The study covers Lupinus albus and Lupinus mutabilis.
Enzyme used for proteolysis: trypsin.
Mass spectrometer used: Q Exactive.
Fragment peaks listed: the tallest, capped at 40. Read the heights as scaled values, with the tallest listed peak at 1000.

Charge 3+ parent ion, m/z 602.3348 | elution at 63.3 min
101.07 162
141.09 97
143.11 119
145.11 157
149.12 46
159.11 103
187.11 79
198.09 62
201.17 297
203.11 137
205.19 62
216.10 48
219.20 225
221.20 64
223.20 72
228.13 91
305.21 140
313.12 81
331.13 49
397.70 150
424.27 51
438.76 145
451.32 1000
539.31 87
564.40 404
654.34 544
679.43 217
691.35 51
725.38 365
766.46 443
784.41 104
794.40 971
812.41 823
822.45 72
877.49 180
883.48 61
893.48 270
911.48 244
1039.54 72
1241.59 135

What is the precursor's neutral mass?
1803.983 Da. Working: subtract the proton mass 1.00728 from the m/z, then multiply by 3.

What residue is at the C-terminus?
It is lysine (K).

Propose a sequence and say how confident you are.
[+304.2054]-FSDASVQSDIK[+304.2054]
Reliability: 99%
Alternatives: none

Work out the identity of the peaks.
{"451.32": "y1", "564.40": "y2", "679.43": "y3", "766.46": "y4", "539.31": "b2", "654.34": "b3", "725.38": "b4", "812.41": "b5", "911.48": "b6", "1039.54": "b7", "1241.59": "b9", "877.49": "y5-NH3", "438.76": "y5-H2O++", "794.40": "b5-H2O", "784.41": "a5", "883.48": "a6", "187.11": "internal SV", "228.13": "internal VQ", "305.21": "whole tag"}

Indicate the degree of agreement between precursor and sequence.
The calculated m/z comes out at 602.3349, for an error of -0.1 ppm.

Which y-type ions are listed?
y1, y2, y3 and y4.

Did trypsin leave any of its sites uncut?
None.